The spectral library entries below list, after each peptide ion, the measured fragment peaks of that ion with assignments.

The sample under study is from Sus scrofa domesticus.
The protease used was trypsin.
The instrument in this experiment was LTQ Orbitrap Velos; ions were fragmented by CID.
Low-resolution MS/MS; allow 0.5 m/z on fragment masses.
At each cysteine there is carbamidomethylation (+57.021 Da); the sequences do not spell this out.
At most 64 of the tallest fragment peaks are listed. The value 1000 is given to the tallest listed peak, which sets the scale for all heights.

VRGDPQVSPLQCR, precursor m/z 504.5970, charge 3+
(420.43,1000) "b8++";
(673.43,668) "y5";
(377.01,411) "b7++";
(657.07,389);
(431.94,274);
(674.43,267) "y5 iso1";
(337.35,256) "y5++";
(653.49,250) "b6";
(380.79,237) "y6++";
(760.51,215) "y6";
(656.36,210);
(611.18,181);
(761.58,165);
(700.03,152);
(327.47,151) "b6++";
(426.02,148);
(752.48,147) "b7";
(417.24,128);
(562.64,127);
(411.74,120);
(381.52,117);
(368.55,113);
(839.58,111) "b8";
(419.05,108);
(580.56,107) "b11-H2O++";
(421.25,107);
(568.21,101);
(469.15,100) "b9++";
(700.76,96);
(543.05,87) "y9++";
(604.70,85);
(460.53,78);
(534.39,77);
(675.52,77);
(513.02,74);
(377.87,72);
(589.47,72) "b11++";
(465.80,70);
(581.68,69);
(647.50,69);
(469.99,67);
(605.65,67);
(428.39,67) "b4";
(630.25,67);
(398.24,64);
(299.12,64);
(432.61,63);
(840.78,63) "b8 iso1";
(319.26,62);
(741.48,62);
(522.95,61);
(402.83,61);
(301.12,61);
(691.25,60);
(175.16,59) "y1";
(619.89,59);
(418.13,59);
(664.95,58);
(335.14,56);
(361.15,55);
(661.60,55);
(578.31,54);
(654.42,54) "b6 iso1";
(472.41,53)
Confidence: very high, 99%

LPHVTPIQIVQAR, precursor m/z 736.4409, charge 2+
(631.57,1000) "y11++";
(1025.68,331) "y9";
(924.63,303) "y8";
(1026.65,165) "y9 iso1";
(925.64,150) "y8 iso1";
(622.64,146) "y11-H2O++";
(680.24,98) "y12++";
(237.11,91);
(632.46,82);
(1124.74,77) "y10";
(548.40,51) "b5";
(1125.72,48) "y10 iso1";
(276.16,42);
(338.30,40);
(330.37,39) "b3-H2O";
(447.33,37) "b4";
(1027.58,37);
(235.12,28);
(623.42,25);
(926.71,24);
(513.48,23) "y9++";
(302.41,21);
(348.37,19);
(693.22,18);
(473.45,18);
(671.54,18);
(586.39,18) "y5";
(609.75,18);
(982.70,17);
(530.27,17);
(657.60,16);
(539.37,15);
(981.61,15);
(672.47,14);
(549.35,14) "b5 iso1";
(800.46,14);
(1262.87,13);
(1126.78,12);
(636.64,12);
(1261.86,11);
(374.38,11);
(637.47,11);
(1024.70,11);
(520.39,11);
(209.10,11);
(696.52,10);
(688.26,10)
Confidence: very high, 99%

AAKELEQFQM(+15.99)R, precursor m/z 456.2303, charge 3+
(497.21,1000);
(561.27,876);
(497.93,423);
(562.06,407);
(581.58,398);
(597.29,343) "y4";
(386.09,335) "b7++";
(612.95,331) "y9++";
(625.81,222);
(388.46,208);
(617.11,190);
(642.40,188) "b6";
(411.52,184);
(354.37,165);
(626.61,138);
(604.16,125);
(215.16,113);
(582.48,111);
(552.55,98);
(369.12,94);
(299.28,93) "y4++";
(329.24,89);
(363.35,86) "y5++";
(513.39,83) "b5";
(322.42,82);
(584.36,80);
(374.65,79);
(330.32,75);
(427.87,73) "y6++";
(648.53,72) "y10++";
(527.03,72);
(595.46,71);
(243.29,67) "a3";
(770.64,63);
(377.34,62);
(426.60,62);
(417.69,61);
(541.69,60);
(563.43,60);
(416.44,60);
(585.08,59);
(628.52,59);
(428.99,58);
(631.16,57);
(611.15,56);
(565.28,55);
(618.06,53);
(175.13,53) "y1";
(533.20,52);
(639.60,52);
(598.38,49) "y4 iso1";
(368.34,49);
(389.34,47);
(605.11,47);
(418.95,45);
(476.33,44);
(254.30,44);
(412.16,44);
(387.28,43);
(406.99,43);
(550.48,43);
(424.47,43);
(503.26,42);
(549.66,42)
Confidence: high, 95%

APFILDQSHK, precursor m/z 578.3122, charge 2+
(542.88,1000) "y9++";
(727.39,662) "y6";
(614.26,372) "y5";
(840.49,365) "y7";
(728.38,280) "y6 iso1";
(499.25,243) "y4";
(494.22,208) "y8++";
(987.50,201) "y8";
(429.27,186) "b4";
(841.47,185) "y7 iso1";
(401.29,177) "a4";
(316.18,167) "b3";
(494.83,167);
(657.36,149) "b6";
(514.23,129);
(988.55,121) "y8 iso1";
(482.21,112) "y4-NH3";
(533.97,111) "y9-H2O++";
(245.16,99);
(615.27,97) "y5 iso1";
(358.27,83);
(233.11,83);
(543.89,83);
(709.34,83) "y6-H2O";
(596.34,78) "y5-H2O";
(729.51,76);
(371.31,67) "y3";
(481.28,67) "y4-H2O";
(658.43,63) "b6 iso1";
(402.31,60);
(298.21,59) "b3-H2O";
(710.39,56);
(471.28,53);
(500.21,52) "y4 iso1";
(515.37,50);
(217.18,46);
(822.50,45) "y7-H2O";
(430.33,44) "b4 iso1";
(524.40,43) "b5-H2O";
(534.99,42);
(676.34,41);
(545.20,40);
(261.19,39);
(420.96,38);
(317.19,36);
(540.21,34);
(1009.59,33) "b9";
(483.06,33) "y4-NH3 iso1";
(464.33,32);
(785.29,32);
(284.23,31) "y2";
(505.20,31);
(969.56,30) "y8-H2O";
(842.55,30);
(597.34,29);
(1027.60,28);
(491.22,28);
(823.52,27);
(547.74,26);
(470.50,26);
(730.51,26);
(353.24,26) "y3-H2O";
(496.54,25);
(299.27,25)
Confidence: very high, 99%